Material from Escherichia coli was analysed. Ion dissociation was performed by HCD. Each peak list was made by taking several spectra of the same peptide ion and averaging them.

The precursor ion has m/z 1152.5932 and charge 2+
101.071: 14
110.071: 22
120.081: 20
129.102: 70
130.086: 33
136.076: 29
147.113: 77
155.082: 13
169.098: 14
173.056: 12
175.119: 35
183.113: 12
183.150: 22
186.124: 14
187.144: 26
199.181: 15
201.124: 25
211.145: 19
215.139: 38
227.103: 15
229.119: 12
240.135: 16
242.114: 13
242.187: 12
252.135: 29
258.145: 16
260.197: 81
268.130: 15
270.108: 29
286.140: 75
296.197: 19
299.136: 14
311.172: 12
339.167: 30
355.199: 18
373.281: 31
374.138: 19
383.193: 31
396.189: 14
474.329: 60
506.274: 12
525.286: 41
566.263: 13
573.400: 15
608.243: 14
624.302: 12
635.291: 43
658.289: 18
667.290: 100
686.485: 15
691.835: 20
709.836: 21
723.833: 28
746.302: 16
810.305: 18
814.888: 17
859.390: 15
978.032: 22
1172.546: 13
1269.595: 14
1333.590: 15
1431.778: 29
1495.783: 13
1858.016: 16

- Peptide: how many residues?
  Peptide length = 22 residues.

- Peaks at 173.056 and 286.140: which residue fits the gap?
  The two peaks differ by 113.084; this matches leucine or isoleucine (L/I), residue mass 113.084.

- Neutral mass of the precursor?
  In daltons, 2303.172, from (m/z − 1.00728) × 2.

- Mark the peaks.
  129.102 is y1-H2O | 130.086 is y1-NH3 | 136.076 is Imm-Y | 147.113 is y1 | 173.056 is b2 | 242.114 is internal PGS | 242.187 is y2-H2O | 252.135 is internal PPG | 258.145 is a3 | 260.197 is y2 | 268.130 is b3-H2O | 286.140 is b3 | 299.136 is internal PGSG | 339.167 is internal PPGS | 355.199 is a4 | 373.281 is y3 | 374.138 is internal PEM[Oxidation] | 383.193 is b4 | 396.189 is internal PPGSG | 474.329 is y4 | 573.400 is y5 | 608.243 is internal PEM[Oxidation]YA | 624.302 is b7 | 686.485 is y6 | 1431.778 is y13-CH4SO | 1495.783 is y13 | 1858.016 is y18-CH4SO

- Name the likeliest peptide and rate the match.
  GDLPPGSGKPEM[Oxidation]YASDLVTLLK
Estimated confidence: firm, 99%

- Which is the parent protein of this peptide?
  5,10-methylenetetrahydrofolate reductase (metF, P0AEZ1), residues 119 to 140.

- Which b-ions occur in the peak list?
  b2, b3, b4 and b7.

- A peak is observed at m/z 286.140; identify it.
  Ion: b3. m/z: 286.140. Corresponds to the first 3 residues (GDL), charge 1+.